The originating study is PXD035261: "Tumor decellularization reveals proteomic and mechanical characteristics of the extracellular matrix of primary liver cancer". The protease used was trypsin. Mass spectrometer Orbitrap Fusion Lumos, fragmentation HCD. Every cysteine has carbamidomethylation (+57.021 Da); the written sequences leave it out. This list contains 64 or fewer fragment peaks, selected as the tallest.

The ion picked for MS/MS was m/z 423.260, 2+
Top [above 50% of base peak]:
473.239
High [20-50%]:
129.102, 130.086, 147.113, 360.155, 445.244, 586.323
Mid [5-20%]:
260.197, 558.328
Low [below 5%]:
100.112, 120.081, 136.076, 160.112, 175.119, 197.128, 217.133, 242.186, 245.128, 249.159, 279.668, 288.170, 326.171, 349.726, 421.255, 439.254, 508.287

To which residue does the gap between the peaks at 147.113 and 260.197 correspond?
The step is 113.084; leucine or isoleucine (L/I) has residue mass 113.084 and matches it.

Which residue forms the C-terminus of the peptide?
K, that is, lysine.

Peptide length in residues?
7 residues long.

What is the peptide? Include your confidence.
PFDLLLK
Match probability: 95%

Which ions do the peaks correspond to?
y(1) at 147.113 | y(2) at 260.197 | b(2) at 245.128 | b(3) at 360.155 | b(4) at 473.239 | b(5) at 586.323 | y(1)-H2O at 129.102 | y(1)-NH3 at 130.086 | y(2)-H2O at 242.186 | a(2) at 217.133 | a(4) at 445.244 | a(5) at 558.328 | imm. F at 120.081

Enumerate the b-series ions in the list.
b2, b3, b4 and b5.

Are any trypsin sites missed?
No missed sites.